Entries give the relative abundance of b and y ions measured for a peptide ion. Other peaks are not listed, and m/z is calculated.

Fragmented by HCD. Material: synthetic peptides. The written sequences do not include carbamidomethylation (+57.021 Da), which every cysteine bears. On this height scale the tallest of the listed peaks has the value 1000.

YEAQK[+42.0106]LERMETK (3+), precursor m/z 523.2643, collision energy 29
147.113, Intensität 60 <y1>;
248.160, Intensität 130 <y2>;
293.113, Intensität 170 <b2>;
364.150, Intensität 20 <b3>;
377.203, Intensität 10 <y3>;
397.197, Intensität 10 <y6++>;
453.739, Intensität 20 <y7++>;
538.792, Intensität 80 <y8++>;
602.821, Intensität 80 <y9++>;
638.340, Intensität 1000 <y10++>;
664.345, Intensität 20 <y5>;
702.861, Intensität 410 <y11++>;
793.387, Intensität 20 <y6>;
906.471, Intensität 40 <y7>;
1076.577, Intensität 30 <y8>

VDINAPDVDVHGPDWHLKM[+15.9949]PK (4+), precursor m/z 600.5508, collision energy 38
147.113, Intensität 156 <y1>;
215.103, Intensität 1000 <b2>;
244.166, Intensität 935 <y2>;
385.223, Intensität 130 <y6++>;
391.201, Intensität 416 <y3>;
442.230, Intensität 26 <b4>;
454.564, Intensität 65 <y11+++>;
478.263, Intensität 286 <y7++>;
487.587, Intensität 26 <y12+++>;
513.267, Intensität 52 <b5>;
519.296, Intensität 260 <y4>;
558.952, Intensität 65 <y14+++>;
584.303, Intensität 91 <y9++>;
597.294, Intensität 39 <y15+++>;
612.813, Intensität 325 <y10++>;
629.645, Intensität 247 <y16+++>;
632.380, Intensität 325 <y5>;
665.325, Intensität 26 <b13++>;
681.343, Intensität 480 <y11++>;
730.877, Intensität 143 <y12++>;
769.439, Intensität 182 <y6>;
788.390, Intensität 182 <y13++>;
837.925, Intensität 143 <y14++>;
895.438, Intensität 169 <y15++>;
943.965, Intensität 143 <y16++>;
955.518, Intensität 156 <y7>;
979.483, Intensität 52 <y17++>;
1036.505, Intensität 65 <y18++>;
1070.545, Intensität 39 <y8>;
1167.598, Intensität 117 <y9>;
1224.619, Intensität 247 <y10>;
1361.678, Intensität 104 <y11>

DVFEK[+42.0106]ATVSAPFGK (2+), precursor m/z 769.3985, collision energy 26
147.113, Intensität 20 <y1>;
204.134, Intensität 150 <y2>;
215.103, Intensität 250 <b2>;
351.203, Intensität 60 <y3>;
362.171, Intensität 180 <b3>;
448.255, Intensität 1000 <y4>;
491.214, Intensität 150 <b4>;
519.293, Intensität 290 <y5>;
524.295, Intensität 140 <y10++>;
588.817, Intensität 80 <y11++>;
606.325, Intensität 690 <y6>;
661.319, Intensität 190 <b5>;
662.351, Intensität 480 <y12++>;
705.393, Intensität 270 <y7>;
732.356, Intensität 170 <b6>;
806.441, Intensität 680 <y8>;
833.404, Intensität 70 <b7>;
877.478, Intensität 940 <y9>;
932.472, Intensität 40 <b8>;
1019.504, Intensität 20 <b9>;
1047.583, Intensität 460 <y10>;
1176.626, Intensität 260 <y11>;
1323.694, Intensität 120 <y12>

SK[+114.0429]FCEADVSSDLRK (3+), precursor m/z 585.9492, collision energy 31
147.113, Intensität 40 <y1>;
208.653, Intensität 10 <y3++>;
266.166, Intensität 10 <y4++>;
303.214, Intensität 30 <y2>;
309.682, Intensität 60 <y5++>;
330.177, Intensität 180 <b2>;
353.198, Intensität 170 <y6++>;
383.663, Intensität 30 <b5++>;
402.732, Intensität 160 <y7++>;
416.298, Intensität 310 <y3>;
419.182, Intensität 30 <b6++>;
460.246, Intensität 70 <y8++>;
476.695, Intensität 80 <b7++>;
477.246, Intensität 100 <b3>;
495.764, Intensität 50 <y9++>;
531.325, Intensität 110 <y4>;
560.286, Intensität 50 <y10++>;
569.745, Intensität 20 <b9++>;
618.357, Intensität 330 <y5>;
637.276, Intensität 70 <b4>;
640.301, Intensität 210 <y11++>;
705.389, Intensität 1000 <y6>;
713.835, Intensität 640 <y12++>;
766.319, Intensität 120 <b5>;
804.457, Intensität 230 <y7>;
834.904, Intensität 20 <y13++>;
837.356, Intensität 60 <b6>;
919.484, Intensität 230 <y8>;
952.383, Intensität 380 <b7>;
990.521, Intensität 110 <y9>;
1051.451, Intensität 30 <b8>;
1119.564, Intensität 90 <y10>

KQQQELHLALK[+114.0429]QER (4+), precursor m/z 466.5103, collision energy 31
175.119, Intensität 220 <y1>;
216.614, Intensität 30 <y3++>;
257.161, Intensität 50 <b2>;
304.162, Intensität 490 <y2>;
337.683, Intensität 20 <y4++>;
385.219, Intensität 40 <b3>;
394.225, Intensität 50 <y5++>;
429.743, Intensität 60 <y6++>;
432.220, Intensität 1000 <y3>;
446.735, Intensität 480 <b7++>;
477.940, Intensität 20 <b11+++>;
503.277, Intensität 380 <b8++>;
513.278, Intensität 60 <b4>;
538.796, Intensität 870 <b9++>;
554.815, Intensität 60 <y8++>;
595.338, Intensität 580 <b10++>;
642.321, Intensität 140 <b5>;
674.358, Intensität 110 <y4>;
716.407, Intensität 30 <b11++>;
755.405, Intensität 190 <b6>;
787.442, Intensität 40 <y5>;
858.479, Intensität 70 <y6>;
892.464, Intensität 50 <b7>

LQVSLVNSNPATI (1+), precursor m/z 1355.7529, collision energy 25
242.150, Intensität 110 <b2>;
341.218, Intensität 130 <b3>;
401.239, Intensität 590 <y4>;
428.250, Intensität 160 <b4>;
515.282, Intensität 110 <y5>;
541.334, Intensität 280 <b5>;
640.403, Intensität 580 <b6>;
716.357, Intensität 410 <y7>;
754.446, Intensität 340 <b7>;
815.426, Intensität 260 <y8>;
841.478, Intensität 410 <b8>;
928.510, Intensität 110 <y9>;
955.521, Intensität 1000 <b9>;
1015.542, Intensität 80 <y10>;
1052.573, Intensität 70 <b10>;
1114.610, Intensität 100 <y11>;
1123.611, Intensität 180 <b11>;
1224.658, Intensität 290 <b12>

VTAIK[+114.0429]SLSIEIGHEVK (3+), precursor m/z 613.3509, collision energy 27
147.113, Intensität 170 <y1>;
201.123, Intensität 440 <b2>;
246.181, Intensität 120 <y2>;
272.160, Intensität 70 <b3>;
285.156, Intensität 40 <y5++>;
341.698, Intensität 60 <y6++>;
375.224, Intensität 40 <y3>;
385.245, Intensität 70 <b4>;
406.219, Intensität 50 <y7++>;
462.761, Intensität 70 <y8++>;
506.277, Intensität 110 <y9++>;
512.283, Intensität 110 <y4>;
569.304, Intensität 430 <y5>;
606.335, Intensität 160 <y11++>;
627.382, Intensität 120 <b5>;
682.388, Intensität 360 <y6>;
714.414, Intensität 100 <b6>;
727.404, Intensität 680 <y12++>;
732.414, Intensität 40 <b13++>;
783.946, Intensität 480 <y13++>;
796.936, Intensität 430 <b14++>;
811.431, Intensität 420 <y7>;
819.465, Intensität 1000 <y14++>;
869.989, Intensität 500 <y15++>;
914.531, Intensität 110 <b8>;
924.515, Intensität 230 <y8>;
1011.547, Intensität 270 <y9>;
1124.631, Intensität 80 <y10>;
1211.663, Intensität 200 <y11>

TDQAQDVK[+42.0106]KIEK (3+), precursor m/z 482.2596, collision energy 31
147.113, Intensität 400 <y1>;
217.082, Intensität 710 <b2>;
259.171, Intensität 20 <y4++>;
276.155, Intensität 310 <y2>;
344.224, Intensität 90 <y5++>;
345.140, Intensität 140 <b3>;
389.239, Intensität 300 <y3>;
393.758, Intensität 250 <y6++>;
416.178, Intensität 60 <b4>;
451.271, Intensität 250 <y7++>;
515.301, Intensität 270 <y8++>;
517.334, Intensität 370 <y4>;
550.819, Intensität 1000 <y9++>;
614.848, Intensität 430 <y10++>;
659.263, Intensität 30 <b6>;
672.362, Intensität 720 <y11++>;
687.440, Intensität 590 <y5>;
786.508, Intensität 280 <y6>;
901.535, Intensität 720 <y7>;
1029.594, Intensität 250 <y8>;
1100.631, Intensität 190 <y9>

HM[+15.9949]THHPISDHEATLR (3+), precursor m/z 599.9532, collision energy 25
285.102, Intensität 100 <b2>;
330.637, Intensität 200 <b5++>;
363.698, Intensität 140 <y6++>;
435.706, Intensität 220 <b7++>;
460.288, Intensität 70 <y4>;
464.728, Intensität 50 <y8++>;
523.208, Intensität 120 <b4>;
536.735, Intensität 240 <b9++>;
569.796, Intensität 1000 <y10++>;
605.265, Intensität 100 <b10++>;
638.326, Intensität 250 <y11++>;
660.267, Intensität 290 <b5>;
669.786, Intensität 60 <b11++>;
706.855, Intensität 70 <y12++>;
726.389, Intensität 140 <y6>;
757.379, Intensität 260 <y13++>;
830.897, Intensität 260 <y14++>;
928.448, Intensität 210 <y8>;
1072.463, Intensität 60 <b9>;
1138.585, Intensität 190 <y10>

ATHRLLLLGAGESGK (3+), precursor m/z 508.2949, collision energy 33
147.113, Intensität 130 <y1>;
173.092, Intensität 60 <b2>;
204.134, Intensität 110 <y2>;
233.630, Intensität 60 <b4++>;
274.637, Intensität 10 <y6++>;
290.172, Intensität 200 <b5++>;
291.166, Intensität 300 <y3>;
346.714, Intensität 500 <b6++>;
359.690, Intensität 30 <y8++>;
403.256, Intensität 330 <b7++>;
420.209, Intensität 40 <y4>;
459.798, Intensität 60 <b8++>;
466.252, Intensität 80 <b4>;
477.230, Intensität 260 <y5>;
488.309, Intensität 40 <b9++>;
523.827, Intensität 20 <b10++>;
548.267, Intensität 170 <y6>;
579.336, Intensität 180 <b5>;
605.289, Intensität 1000 <y7>;
675.896, Intensität 160 <y13++>;
692.420, Intensität 380 <b6>;
718.373, Intensität 360 <y8>;
726.420, Intensität 40 <y14++>;
805.504, Intensität 420 <b7>;
831.457, Intensität 90 <y9>;
918.588, Intensität 20 <b8>;
975.610, Intensität 20 <b9>

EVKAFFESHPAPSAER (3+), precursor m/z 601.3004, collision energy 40
175.119, Intensität 260 <y1>;
229.118, Intensität 10 <b2>;
280.145, Intensität 80 <y5++>;
304.162, Intensität 30 <y2>;
364.190, Intensität 20 <y7++>;
375.199, Intensität 30 <y3>;
428.250, Intensität 30 <b4>;
432.720, Intensität 30 <y8++>;
462.231, Intensität 70 <y4>;
559.283, Intensität 470 <y5>;
614.291, Intensität 40 <y11++>;
630.321, Intensität 130 <y6>;
723.344, Intensität 30 <y13++>;
727.373, Intensität 1000 <y7>;
787.392, Intensität 10 <y14++>;
864.432, Intensität 60 <y8>;
951.464, Intensität 70 <y9>;
1080.507, Intensität 40 <y10>;
1227.575, Intensität 20 <y11>

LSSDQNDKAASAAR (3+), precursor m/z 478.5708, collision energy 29
175.119, Intensität 50 <y1>;
201.123, Intensität 120 <b2>;
317.193, Intensität 10 <y3>;
404.225, Intensität 90 <y4>;
452.236, Intensität 20 <y9++>;
475.262, Intensität 110 <y5>;
516.265, Intensität 110 <y10++>;
546.299, Intensität 150 <y6>;
573.779, Intensität 90 <y11++>;
617.295, Intensität 660 <y12++>;
660.811, Intensität 1000 <y13++>;
674.394, Intensität 60 <y7>;
789.421, Intensität 20 <y8>;
903.464, Intensität 50 <y9>

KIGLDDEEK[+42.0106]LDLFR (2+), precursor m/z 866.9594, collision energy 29
175.119, Intensität 150 <y1>;
242.186, Intensität 190 <b2>;
299.208, Intensität 40 <b3>;
322.187, Intensität 90 <y2>;
412.292, Intensität 90 <b4>;
435.271, Intensität 490 <y3>;
527.319, Intensität 210 <b5>;
550.298, Intensität 200 <y4>;
642.346, Intensität 160 <b6>;
649.827, Intensität 40 <b11++>;
663.382, Intensität 200 <y5>;
717.859, Intensität 30 <y11++>;
746.370, Intensität 50 <y12++>;
771.388, Intensität 60 <b7>;
802.912, Intensität 190 <y13++>;
833.488, Intensität 220 <y6>;
900.431, Intensität 60 <b8>;
962.531, Intensität 200 <y7>;
1070.536, Intensität 60 <b9>;
1091.573, Intensität 310 <y8>;
1183.620, Intensität 60 <b10>;
1206.600, Intensität 410 <y9>;
1298.647, Intensität 250 <b11>;
1321.627, Intensität 500 <y10>;
1411.731, Intensität 40 <b12>;
1434.711, Intensität 100 <y11>;
1491.733, Intensität 1000 <y12>;
1558.800, Intensität 20 <b13>;
1604.817, Intensität 270 <y13>

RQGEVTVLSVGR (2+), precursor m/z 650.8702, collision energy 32
175.119, Intensität 1000 <y1>;
770.416, Intensität 500 <b7>;
1144.632, Intensität 1000 <y11>